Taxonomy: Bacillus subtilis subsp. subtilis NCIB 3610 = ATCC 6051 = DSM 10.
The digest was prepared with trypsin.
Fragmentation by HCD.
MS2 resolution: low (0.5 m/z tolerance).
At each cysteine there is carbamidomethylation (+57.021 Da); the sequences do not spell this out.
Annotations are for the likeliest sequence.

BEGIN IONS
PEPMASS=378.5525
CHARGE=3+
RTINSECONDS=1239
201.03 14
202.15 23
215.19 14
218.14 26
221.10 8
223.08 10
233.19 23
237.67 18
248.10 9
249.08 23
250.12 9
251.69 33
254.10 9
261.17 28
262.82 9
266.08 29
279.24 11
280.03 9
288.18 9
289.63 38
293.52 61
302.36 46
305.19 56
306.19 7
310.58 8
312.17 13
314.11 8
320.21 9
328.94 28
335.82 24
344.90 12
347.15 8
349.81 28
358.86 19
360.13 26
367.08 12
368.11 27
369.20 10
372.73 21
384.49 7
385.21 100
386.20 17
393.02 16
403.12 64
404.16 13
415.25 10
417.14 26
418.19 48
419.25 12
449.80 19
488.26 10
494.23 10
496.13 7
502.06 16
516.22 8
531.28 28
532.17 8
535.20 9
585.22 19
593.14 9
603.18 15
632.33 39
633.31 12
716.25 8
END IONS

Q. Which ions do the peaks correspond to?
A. y(2) 218.14; b(2)-H2O 248.10; b(2)-NH3 249.08; b(4)++ 251.69; b(2) or y(5)++ 266.08; b(5)++ 302.36; y(3) 305.19; b(6)++ 358.86; b(3) 403.12; b(3) M+1 404.16; b(7)++ 415.25; y(4) 418.19; y(4) M+1 419.25; b(9)++ 494.23; y(5) 531.28; y(5) M+1 532.17; b(5) 603.18; y(6) 632.33; y(6) M+1 633.31; b(6) 716.25

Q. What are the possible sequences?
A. HQHVTILSAK
Probability: 0.99

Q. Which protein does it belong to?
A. scyllo-inositol 2-dehydrogenase (NAD(+)) (iolX, P40332), residues 260 to 269.